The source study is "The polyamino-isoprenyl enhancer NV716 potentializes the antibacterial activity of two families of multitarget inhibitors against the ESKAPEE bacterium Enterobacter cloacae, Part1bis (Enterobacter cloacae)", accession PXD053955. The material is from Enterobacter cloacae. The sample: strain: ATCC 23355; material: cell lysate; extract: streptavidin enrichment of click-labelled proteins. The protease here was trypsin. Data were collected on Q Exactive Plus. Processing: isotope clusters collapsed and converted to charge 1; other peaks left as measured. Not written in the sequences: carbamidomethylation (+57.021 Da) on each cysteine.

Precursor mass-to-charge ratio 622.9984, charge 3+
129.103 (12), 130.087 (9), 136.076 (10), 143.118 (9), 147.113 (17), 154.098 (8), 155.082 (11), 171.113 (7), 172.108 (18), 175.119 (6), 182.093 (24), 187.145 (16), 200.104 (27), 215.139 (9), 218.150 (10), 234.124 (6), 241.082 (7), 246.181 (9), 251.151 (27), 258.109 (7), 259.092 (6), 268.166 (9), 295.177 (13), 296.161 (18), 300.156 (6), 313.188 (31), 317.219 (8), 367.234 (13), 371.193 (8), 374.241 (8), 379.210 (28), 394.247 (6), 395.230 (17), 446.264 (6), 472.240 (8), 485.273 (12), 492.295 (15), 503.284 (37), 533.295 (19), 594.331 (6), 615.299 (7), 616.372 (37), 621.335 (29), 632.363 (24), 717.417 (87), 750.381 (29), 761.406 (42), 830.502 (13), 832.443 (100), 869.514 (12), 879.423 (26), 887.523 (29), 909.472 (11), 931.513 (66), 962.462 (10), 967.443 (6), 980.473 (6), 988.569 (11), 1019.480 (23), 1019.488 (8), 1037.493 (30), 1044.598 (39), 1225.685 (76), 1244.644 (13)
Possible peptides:
1) LHQIEEETGLTIEQVK (prob. 0.99)
PTMs: none
Molecular formula: C81H135N21O29
Precursor error: -0.0 ppm
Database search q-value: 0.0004
Protein's organism: Enterobacter cloacae
Stretches of unproven order: L1-H2
Peak annotations: 717.417 = y6, 616.372 = y5, 503.284 = y4, 1037.493 = b9, 750.381 = b6, 621.335 = b5, 887.523 = y8, 379.210 = b3, 251.151 = b2, 879.423 = b7, 1019.480 = b9-H2O, 147.113 = y1, 187.145 = internal LT-CO, 492.295 = b4, 830.502 = y7, 129.103 = y1-H2O, 869.514 = y8-H2O, 485.273 = y4-H2O, 988.569 = y9, 962.462 = b8-H2O, 143.118 = internal GL-CO, 130.087 = y1-NH3, 215.139 = internal LT, 246.181 = y2, 374.241 = y3, 371.193 = internal QIE, 472.240 = internal TIEQ, 241.082 = internal EE-H2O, 171.113 = internal GL, 258.109 = internal EQ, 980.473 = b8, 259.092 = internal EE